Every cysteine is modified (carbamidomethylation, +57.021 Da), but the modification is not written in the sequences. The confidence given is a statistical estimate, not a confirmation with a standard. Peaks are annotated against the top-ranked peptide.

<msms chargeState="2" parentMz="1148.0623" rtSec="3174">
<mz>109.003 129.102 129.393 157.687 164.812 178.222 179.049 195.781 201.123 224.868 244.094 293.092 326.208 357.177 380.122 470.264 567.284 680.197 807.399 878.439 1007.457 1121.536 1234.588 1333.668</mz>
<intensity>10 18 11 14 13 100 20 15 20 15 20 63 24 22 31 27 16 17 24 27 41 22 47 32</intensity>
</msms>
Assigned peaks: [(179.049, "y1"), (293.092, "y2"), (380.122, "y3"), (807.399, "b7"), (878.439, "b8"), (1007.457, "b9"), (1121.536, "b10"), (1234.588, "b11"), (1333.668, "b12"), (201.123, "LS internal"), (244.094, "EN internal"), (357.177, "ENL internal"), (470.264, "LIDQ internal")]
Best match: NAIHELEAENLVLIDQLSNC (strong, 90%)
Modifications: only the fixed ones
Elemental formula: C97H159N27O35S
Calculated mass: 2294.1213 Da
Explained intensity: 61%
Cleavages seen: 9 of 19
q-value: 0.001
Neutral mass: 2294.110 Da
Peptide ends: one end was not made by the enzyme

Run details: Sample conditions: run type: standard; material: synthetic tryptic peptide pool. Acquisition: HCD on Orbitrap Fusion ETD. The sample consists of synthetic peptides.